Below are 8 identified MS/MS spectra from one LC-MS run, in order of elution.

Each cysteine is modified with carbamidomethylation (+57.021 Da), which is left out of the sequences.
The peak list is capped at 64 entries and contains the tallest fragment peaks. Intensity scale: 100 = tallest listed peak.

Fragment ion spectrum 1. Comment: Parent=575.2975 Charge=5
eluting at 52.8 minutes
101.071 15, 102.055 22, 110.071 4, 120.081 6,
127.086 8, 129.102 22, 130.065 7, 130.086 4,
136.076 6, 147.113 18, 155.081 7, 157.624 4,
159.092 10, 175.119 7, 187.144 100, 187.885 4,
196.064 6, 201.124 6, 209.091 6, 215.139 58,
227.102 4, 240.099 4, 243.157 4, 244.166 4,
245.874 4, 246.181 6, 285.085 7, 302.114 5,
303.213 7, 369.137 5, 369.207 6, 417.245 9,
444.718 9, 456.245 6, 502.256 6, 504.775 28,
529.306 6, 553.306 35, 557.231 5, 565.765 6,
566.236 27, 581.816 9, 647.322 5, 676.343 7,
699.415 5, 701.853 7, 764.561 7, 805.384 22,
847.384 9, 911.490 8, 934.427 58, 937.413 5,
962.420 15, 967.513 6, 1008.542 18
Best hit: KHLTTVEGTPGTTEQEGPPPDGLPEKR with an M+1 precursor
Confidence in the match: 90%
Assigned peaks: 101.071 (Imm-Q), 102.055 (Imm-E), 110.071 (Imm-H), 127.086 (b3^3), 175.119 (y1), 303.213 (y2), 369.207 (y10^3), 456.245 (y8^2), 504.775 (y9^2), 529.306 (y4), 553.306 (y10^2), 581.816 (y11^2), 699.415 (y6), 701.853 (y13-NH3^2), 911.490 (y8), 967.513 (b9), 1008.542 (y9)

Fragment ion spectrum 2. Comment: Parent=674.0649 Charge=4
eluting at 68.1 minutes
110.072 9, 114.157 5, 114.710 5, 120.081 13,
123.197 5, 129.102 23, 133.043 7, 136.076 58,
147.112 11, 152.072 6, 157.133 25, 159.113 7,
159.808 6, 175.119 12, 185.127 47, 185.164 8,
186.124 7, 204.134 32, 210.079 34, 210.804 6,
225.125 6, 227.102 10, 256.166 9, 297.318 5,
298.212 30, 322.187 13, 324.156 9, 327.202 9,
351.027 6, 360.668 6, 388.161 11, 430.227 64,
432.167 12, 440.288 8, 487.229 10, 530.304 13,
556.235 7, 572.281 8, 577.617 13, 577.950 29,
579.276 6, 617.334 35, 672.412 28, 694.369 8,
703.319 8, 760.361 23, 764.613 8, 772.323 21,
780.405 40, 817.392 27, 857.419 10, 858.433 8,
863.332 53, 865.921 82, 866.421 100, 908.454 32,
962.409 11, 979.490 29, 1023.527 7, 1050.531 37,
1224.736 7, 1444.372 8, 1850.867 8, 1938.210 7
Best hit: YSHVSECVPPEKELYNGCLPEGK with an M+1 precursor
Confidence in the match: 90%
Assigned peaks: 110.072 (Imm-H), 129.102 (y1-H2O), 133.043 (Imm-C(cam)), 136.076 (Imm-Y), 147.112 (y1), 186.124 (y2-H2O), 204.134 (y2), 324.156 (PPE internal), 388.161 (b3), 430.227 (y4), 432.167 (b7^2), 487.229 (b4), 577.617 (y15^3), 577.950 (y15^3 13C), 694.369 (PPEKEL internal), 760.361 (y7), 817.392 (y14^2), 857.419 (y15-NH3^2), 863.332 (b7), 865.921 (y15^2), 866.421 (y15^2 13C), 962.409 (b8)

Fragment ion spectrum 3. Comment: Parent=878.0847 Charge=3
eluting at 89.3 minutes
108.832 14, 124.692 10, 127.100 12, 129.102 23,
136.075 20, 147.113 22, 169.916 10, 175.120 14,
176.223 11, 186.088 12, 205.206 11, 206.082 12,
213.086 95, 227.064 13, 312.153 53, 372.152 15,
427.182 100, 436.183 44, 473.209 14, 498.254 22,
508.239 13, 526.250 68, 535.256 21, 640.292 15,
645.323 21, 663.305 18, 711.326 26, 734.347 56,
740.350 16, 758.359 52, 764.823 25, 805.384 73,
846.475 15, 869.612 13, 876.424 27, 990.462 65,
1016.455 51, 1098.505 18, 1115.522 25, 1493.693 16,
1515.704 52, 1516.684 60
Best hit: TSNQTLDGQAVPDVDVNAAAQVCEK with an M+2 precursor
Confidence in the match: 90%
Assigned peaks: 129.102 (y1-H2O), 147.113 (y1), 186.088 (GQ internal), 213.086 (PD internal), 312.153 (VPD internal), 372.152 (DGQA internal), 427.182 (PDVD internal), 436.183 (y3), 526.250 (PDVDV internal), 535.256 (y4), 640.292 (PDVDVN internal), 645.323 (b6), 663.305 (y5), 734.347 (y6), 758.359 (y14^2), 805.384 (y7), 876.424 (y8), 990.462 (y9), 1016.455 (b10), 1098.505 (b11-NH3), 1115.522 (b11), 1515.704 (y14)

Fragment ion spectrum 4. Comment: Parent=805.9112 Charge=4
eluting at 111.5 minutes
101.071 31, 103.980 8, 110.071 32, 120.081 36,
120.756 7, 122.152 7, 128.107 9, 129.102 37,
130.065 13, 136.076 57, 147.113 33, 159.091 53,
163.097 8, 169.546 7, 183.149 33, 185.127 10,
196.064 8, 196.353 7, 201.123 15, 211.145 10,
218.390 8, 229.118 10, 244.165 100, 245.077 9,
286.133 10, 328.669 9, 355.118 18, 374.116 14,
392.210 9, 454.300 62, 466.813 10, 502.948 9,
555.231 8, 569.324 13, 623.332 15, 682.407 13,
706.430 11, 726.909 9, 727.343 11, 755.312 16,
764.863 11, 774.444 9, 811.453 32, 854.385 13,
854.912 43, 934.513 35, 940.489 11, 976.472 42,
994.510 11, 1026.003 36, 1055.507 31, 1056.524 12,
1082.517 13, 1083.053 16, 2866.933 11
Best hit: CGHLTADVQVFPRPEPFVIDEEIDPIPK with an M+2 precursor
Confidence in the match: 90%
Assigned peaks: 101.071 (Imm-Q), 110.071 (Imm-H), 120.081 (Imm-F), 129.102 (y1-H2O), 147.113 (y1), 183.149 (PI-CO internal), 201.123 (ID-CO internal), 211.145 (PI internal), 229.118 (ID internal), 244.165 (y2), 245.077 (DE internal), 355.118 (b3), 374.116 (DEE internal), 454.300 (y4), 569.324 (y5), 682.407 (y6), 755.312 (b7), 811.453 (y7), 854.385 (b8), 940.489 (y8), 976.472 (b17^2), 1026.003 (b18^2), 1055.507 (y9)

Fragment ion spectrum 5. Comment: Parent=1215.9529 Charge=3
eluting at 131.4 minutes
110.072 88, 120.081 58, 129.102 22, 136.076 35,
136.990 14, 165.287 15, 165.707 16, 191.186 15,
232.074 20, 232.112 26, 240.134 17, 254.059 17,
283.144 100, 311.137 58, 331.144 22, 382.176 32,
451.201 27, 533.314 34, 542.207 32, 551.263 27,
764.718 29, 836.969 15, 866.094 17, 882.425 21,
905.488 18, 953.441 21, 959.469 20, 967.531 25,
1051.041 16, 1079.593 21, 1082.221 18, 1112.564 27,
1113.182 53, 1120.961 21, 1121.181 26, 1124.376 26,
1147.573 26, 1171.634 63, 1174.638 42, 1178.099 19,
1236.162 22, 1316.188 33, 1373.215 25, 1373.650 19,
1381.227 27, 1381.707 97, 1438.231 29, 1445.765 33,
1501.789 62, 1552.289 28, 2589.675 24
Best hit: FYACVLQYQEALSHPLALHLN[Deamidated]PVTNMVCLLK with an M+2 precursor
Confidence in the match: 90%
Assigned peaks: 110.072 (Imm-H), 120.081 (Imm-F), 129.102 (y1-H2O), 136.076 (Imm-Y), 232.074 (AC internal), 283.144 (a2), 311.137 (b2), 331.144 (ACV internal), 382.176 (b3), 533.314 (y4), 542.207 (b4), 882.425 (b7), 967.531 (y17^2), 1079.593 (y19^2), 1112.564 (b19-H2O^2), 1171.634 (y21^2), 1174.638 (y10), 1178.099 (b20^2), 1236.162 (y22^2), 1373.215 (y24-NH3^2), 1381.707 (y24^2), 1445.765 (y25^2)

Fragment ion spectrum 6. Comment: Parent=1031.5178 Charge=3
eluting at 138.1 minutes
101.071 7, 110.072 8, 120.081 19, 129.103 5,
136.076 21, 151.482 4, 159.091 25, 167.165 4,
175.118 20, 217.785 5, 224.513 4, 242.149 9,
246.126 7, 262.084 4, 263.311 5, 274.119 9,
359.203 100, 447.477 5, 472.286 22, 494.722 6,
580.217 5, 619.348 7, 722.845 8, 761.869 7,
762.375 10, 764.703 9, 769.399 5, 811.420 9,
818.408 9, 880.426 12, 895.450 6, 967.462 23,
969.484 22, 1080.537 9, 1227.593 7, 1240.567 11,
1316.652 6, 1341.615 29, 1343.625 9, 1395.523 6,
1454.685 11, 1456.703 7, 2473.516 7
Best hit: VPHPGSVGNLYSWQILTCLSCTFLPSR with an M+3 precursor
Confidence in the match: 90%
Assigned peaks: 101.071 (Imm-Q), 110.072 (Imm-H), 120.081 (Imm-F), 136.076 (Imm-Y), 159.091 (Imm-W), 175.118 (y1), 242.149 (QI internal), 246.126 (CL-CO internal), 262.084 (TC internal), 274.119 (CL internal), 359.203 (y3), 472.286 (y4), 619.348 (y5), 761.869 (b14^2), 762.375 (b14^2 13C), 818.408 (b15^2), 880.426 (y7), 967.462 (y8), 1080.537 (y9), 1227.593 (b22-NH3^2), 1240.567 (y10), 1341.615 (y11), 1454.685 (y12)

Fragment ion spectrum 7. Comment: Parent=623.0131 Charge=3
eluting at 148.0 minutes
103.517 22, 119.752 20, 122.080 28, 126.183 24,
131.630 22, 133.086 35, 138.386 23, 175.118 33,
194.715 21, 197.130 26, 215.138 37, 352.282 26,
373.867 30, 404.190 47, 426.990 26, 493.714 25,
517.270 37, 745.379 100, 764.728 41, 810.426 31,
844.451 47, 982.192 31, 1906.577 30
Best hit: ELPLEEVLVVDLINDR with an M+1 precursor
Confidence in the match: 90%
Assigned peaks: 175.118 (y1), 215.138 (a2), 404.190 (y3), 517.270 (y4), 745.379 (y6), 810.426 (b7), 844.451 (y7)

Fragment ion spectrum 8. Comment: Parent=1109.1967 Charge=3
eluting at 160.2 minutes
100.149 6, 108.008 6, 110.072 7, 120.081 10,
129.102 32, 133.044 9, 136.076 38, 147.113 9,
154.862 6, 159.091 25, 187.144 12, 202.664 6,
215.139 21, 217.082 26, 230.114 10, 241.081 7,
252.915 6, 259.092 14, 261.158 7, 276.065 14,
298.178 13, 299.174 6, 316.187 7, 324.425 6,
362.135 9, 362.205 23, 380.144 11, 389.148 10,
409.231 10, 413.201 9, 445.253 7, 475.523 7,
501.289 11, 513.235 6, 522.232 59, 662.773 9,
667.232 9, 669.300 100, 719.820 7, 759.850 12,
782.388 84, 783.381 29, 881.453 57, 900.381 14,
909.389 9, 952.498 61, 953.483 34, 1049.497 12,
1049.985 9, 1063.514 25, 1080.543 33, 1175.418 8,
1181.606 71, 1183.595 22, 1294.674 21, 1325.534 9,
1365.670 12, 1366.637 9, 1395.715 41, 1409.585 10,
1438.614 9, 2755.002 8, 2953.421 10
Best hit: EEWKFDTLCDLYDTLTITQAVIFCNTK with an M+1 precursor
Confidence in the match: 99%
Assigned peaks: 120.081 (Imm-F), 129.102 (y1-H2O), 133.044 (Imm-C(cam)), 136.076 (Imm-Y), 147.113 (y1), 159.091 (Imm-W), 187.144 (TL-CO internal), 215.139 (TL internal), 217.082 (DT internal), 230.114 (TQ internal), 241.081 (b2-H2O), 259.092 (b2), 261.158 (IF internal), 276.065 (CD internal), 298.178 (TLT-H2O internal), 316.187 (TLT internal), 362.135 (YDT-H2O internal), 362.205 (y3), 380.144 (YDT internal), 389.148 (LCD internal), 522.232 (y4), 662.773 (b10^2), 669.300 (y5), 782.388 (y6), 881.453 (y7), 900.381 (b14-NH3^2), 952.498 (y8), 1049.497 (b8), 1063.514 (y9-NH3), 1080.543 (y9), 1181.606 (y10), 1294.674 (y11), 1395.715 (y12)

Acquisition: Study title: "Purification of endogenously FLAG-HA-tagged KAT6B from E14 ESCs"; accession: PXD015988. Origin (species): Mus musculus. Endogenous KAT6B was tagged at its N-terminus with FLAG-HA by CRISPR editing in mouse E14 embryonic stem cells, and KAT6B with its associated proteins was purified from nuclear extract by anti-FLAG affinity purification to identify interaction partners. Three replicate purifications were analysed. Experimental condition: strain: E14 embryonic stem cells; material: nuclear extract; genotype: endogenous N-terminal FLAG-HA-tagged Kat6b; treatment: FLAG affinity purification, bait KAT6B; extract: anti-FLAG pull-down eluate, in-gel trypsin digest. Digestion enzyme: trypsin. Data were collected with HCD fragmentation on Orbitrap Fusion Lumos.